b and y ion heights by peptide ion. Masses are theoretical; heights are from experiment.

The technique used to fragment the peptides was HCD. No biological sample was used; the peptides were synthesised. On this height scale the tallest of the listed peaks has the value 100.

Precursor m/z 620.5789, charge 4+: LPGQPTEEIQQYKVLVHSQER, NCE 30
1. 695.364 | 100 y17(3+)
2. 1042.542 | 30 y17(2+)
3. 519.252 | 23 y4
4. 656.311 | 23 y5
5. 396.224 | 21 b4
6. 852.410 | 20 b8
7. 328.659 | 19 y5(2+)
8. 211.144 | 16 b2
9. 757.907 | 16 y12(2+)
10. 943.492 | 15 y15(2+)
11. 629.849 | 14 y10(2+)
12. 967.532 | 14 y8
13. 994.016 | 14 y16(2+)
14. 693.878 | 11 y11(2+)
15. 543.302 | 10 y13(3+)
16. 755.379 | 10 y6
17. 868.464 | 10 y7
18. 548.317 | 7 y9(2+)
19. 806.422 | 7 b14(2+)
20. 175.119 | 6 y1
21. 723.367 | 6 b7
22. 965.494 | 6 b9
23. 432.220 | 4 y3
24. 814.449 | 4 y13(2+)
25. 878.971 | 4 y14(2+)
26. 1095.627 | 4 y9
27. 663.013 | 2 y16(3+)
28. 789.408 | 2 y20(3+)

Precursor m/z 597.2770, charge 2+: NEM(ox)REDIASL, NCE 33
1. 791.299 | 100 b6
2. 219.134 | 78 y2
3. 975.420 | 51 b8
4. 904.383 | 44 b7
5. 132.102 | 33 y1
6. 396.153 | 32 b6(2+)
7. 1062.452 | 12 b9
8. 244.093 | 6 b2
9. 950.461 | 6 y8
10. 452.695 | 5 b7(2+)
11. 290.171 | 4 y3
12. 676.272 | 4 b5
13. 488.214 | 2 b8(2+)
14. 547.229 | 2 b4
15. 803.426 | 2 y7

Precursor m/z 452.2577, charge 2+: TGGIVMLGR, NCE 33
1. 575.333 | 100 y5
2. 476.265 | 49 y4
3. 216.098 | 45 b3
4. 745.439 | 25 y7
5. 159.076 | 23 b2
6. 802.460 | 17 y8
7. 345.224 | 14 y3
8. 329.182 | 10 b4
9. 688.417 | 10 y6
10. 175.119 | 8 y1
11. 232.140 | 8 y2
12. 288.170 | 2 y5(2+)
13. 428.250 | 2 b5

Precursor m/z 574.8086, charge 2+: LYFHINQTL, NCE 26
1. 916.468 | 100 b7
2. 233.150 | 75 y2
3. 509.261 | 46 b8(2+)
4. 132.102 | 42 y1
5. 277.155 | 37 b2
6. 788.409 | 37 b6
7. 458.737 | 34 b7(2+)
8. 1017.515 | 34 b8
9. 872.462 | 32 y7
10. 674.366 | 29 b5
11. 561.282 | 27 b4
12. 1035.526 | 12 y8
13. 394.708 | 7 b6(2+)
14. 361.208 | 4 y3
15. 475.251 | 4 y4
16. 725.394 | 4 y6
17. 436.735 | 3 y7(2+)

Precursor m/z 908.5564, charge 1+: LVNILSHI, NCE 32
1. 269.161 | 100 y2
2. 327.203 | 99 b3
3. 356.193 | 62 y3
4. 440.287 | 41 b4
5. 469.277 | 34 y4
6. 213.160 | 15 b2
7. 795.472 | 14 y7
8. 640.403 | 11 b6
9. 777.462 | 10 b7
10. 553.371 | 9 b5

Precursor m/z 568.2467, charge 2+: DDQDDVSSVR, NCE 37
1. 448.251 | 100 y4
2. 777.374 | 75 y7
3. 547.320 | 63 y5
4. 662.347 | 60 y6
5. 231.061 | 38 b2
6. 175.119 | 33 y1
7. 361.219 | 23 y3
8. 905.432 | 18 y8
9. 359.120 | 12 b3
10. 274.187 | 9 y2
11. 474.147 | 4 b4
12. 589.174 | 2 b5

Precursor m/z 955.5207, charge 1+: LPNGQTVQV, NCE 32
1. 510.267 | 100 b5
2. 611.315 | 100 b6
3. 710.383 | 87 b7
4. 842.437 | 70 y8
5. 838.442 | 55 b8
6. 382.208 | 45 b4
7. 246.145 | 40 y2
8. 211.144 | 32 b2
9. 325.187 | 32 b3

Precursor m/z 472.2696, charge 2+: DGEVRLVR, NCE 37
1. 414.756 | 100 y7(2+)
2. 321.724 | 61 y5(2+)
3. 175.119 | 38 y1
4. 387.271 | 18 y3
5. 302.098 | 15 b3
6. 173.056 | 10 b2
7. 274.187 | 8 y2
8. 557.268 | 8 b5
9. 670.352 | 6 b6
10. 769.420 | 4 b7
11. 272.190 | 2 y4(2+)
12. 386.245 | 2 y6(2+)
13. 279.138 | 1 b5(2+)
14. 401.167 | 1 b4

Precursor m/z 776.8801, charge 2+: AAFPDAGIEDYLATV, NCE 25
1. 219.134 | 100 y2
2. 1150.505 | 37 b11
3. 1263.610 | 34 y12
4. 1334.626 | 24 b13
5. 290.150 | 22 b3
6. 987.442 | 16 b10
7. 743.372 | 13 b8
8. 573.267 | 12 b6
9. 872.415 | 7 b9
10. 118.086 | 5 y1
11. 630.288 | 5 b7
12. 502.230 | 4 b5
13. 1051.531 | 4 y10
14. 143.081 | 3 b2
15. 403.255 | 3 y4
16. 980.494 | 3 y9
17. 810.388 | 2 y7

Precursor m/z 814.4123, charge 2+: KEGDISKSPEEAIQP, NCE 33
1. 636.309 | 100 b12(2+)
2. 116.071 | 54 y1
3. 543.277 | 44 b5
4. 692.851 | 44 b13(2+)
5. 758.404 | 42 b7
6. 1271.611 | 40 b12
7. 845.436 | 38 b8
8. 756.881 | 35 b14(2+)
9. 600.791 | 31 b11(2+)
10. 1384.695 | 31 b13
11. 630.309 | 25 b6
12. 430.193 | 21 b4
13. 244.129 | 19 y2
14. 1071.532 | 17 b10
15. 258.145 | 12 b2

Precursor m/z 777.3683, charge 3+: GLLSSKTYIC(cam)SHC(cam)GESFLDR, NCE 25
1. 1023.954 | 100 y17(2+)
2. 872.875 | 67 y14(2+)
3. 980.438 | 67 y16(2+)
4. 983.425 | 67 y8
5. 823.394 | 33 y7
6. 936.922 | 33 y15(2+)
7. 1078.493 | 33 b19(2+)
8. 1080.496 | 33 y18(2+)

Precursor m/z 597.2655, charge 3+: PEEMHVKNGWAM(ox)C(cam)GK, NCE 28
1. 846.868 | 100 y14(2+)
2. 782.347 | 85 y13(2+)
3. 939.381 | 54 y8
4. 227.103 | 46 b2
5. 624.245 | 46 b5
6. 582.237 | 39 y5
7. 723.313 | 39 b6
8. 147.113 | 34 y1
9. 426.208 | 32 b7(2+)
10. 356.145 | 27 b3
11. 364.165 | 24 y3
12. 483.229 | 24 b8(2+)
13. 825.338 | 24 y7
14. 204.134 | 22 y2
15. 717.826 | 22 y12(2+)
16. 768.317 | 22 y6
17. 793.831 | 22 b13(2+)
18. 583.776 | 20 y10(2+)
19. 1067.476 | 17 y9
20. 604.779 | 15 b10(2+)
21. 640.298 | 15 b11(2+)
22. 713.816 | 12 b12(2+)
23. 487.186 | 10 b4